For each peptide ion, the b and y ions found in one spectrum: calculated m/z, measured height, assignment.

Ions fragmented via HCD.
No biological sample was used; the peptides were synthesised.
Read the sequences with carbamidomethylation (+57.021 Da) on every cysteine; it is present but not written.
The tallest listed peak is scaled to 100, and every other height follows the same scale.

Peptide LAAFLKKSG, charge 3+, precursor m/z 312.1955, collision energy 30
163.0713 = 17% y2
185.1284 = 8% b2
256.1656 = 4% b3
266.6763 = 9% y5++
291.1663 = 84% y3
340.2105 = 100% y6++
375.7291 = 59% y7++
403.2340 = 2% b4
411.2476 = 24% y8++
419.2613 = 85% y4
532.3453 = 72% y5
679.4138 = 32% y6
750.4509 = 6% y7

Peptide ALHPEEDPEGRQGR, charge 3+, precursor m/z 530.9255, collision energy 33
287.1644 = 12% y5++
322.1874 = 27% b3
360.1990 = 1% y3
400.2121 = 100% y7++
457.7256 = 3% y8++
522.2469 = 4% y9++
573.3216 = 2% y5
586.7682 = 5% y10++
635.2946 = 98% y11++
703.8240 = 5% y12++
792.3522 = 8% b7
799.4169 = 4% y7

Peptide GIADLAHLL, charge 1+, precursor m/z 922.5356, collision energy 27
357.1768 = 6% b4
382.2449 = 57% y3
453.2820 = 18% y4
470.2609 = 5% b5
541.2980 = 11% b6
566.3661 = 10% y5
678.3569 = 76% b7
681.3930 = 6% y6
752.4301 = 7% y7
791.4410 = 100% b8

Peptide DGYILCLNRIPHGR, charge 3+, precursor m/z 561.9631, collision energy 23
173.0557 = 1% b2
233.6297 = 1% y4++
336.1190 = 15% b3
425.2437 = 2% y7++
449.2031 = 5% b4
466.2521 = 7% y4
481.7858 = 2% y8++
553.2766 = 6% b9++
561.8011 = 24% y9++
562.2871 = 100% b5
609.8186 = 1% b10++
618.3431 = 43% y10++
674.8851 = 34% y11++
756.4168 = 4% y12++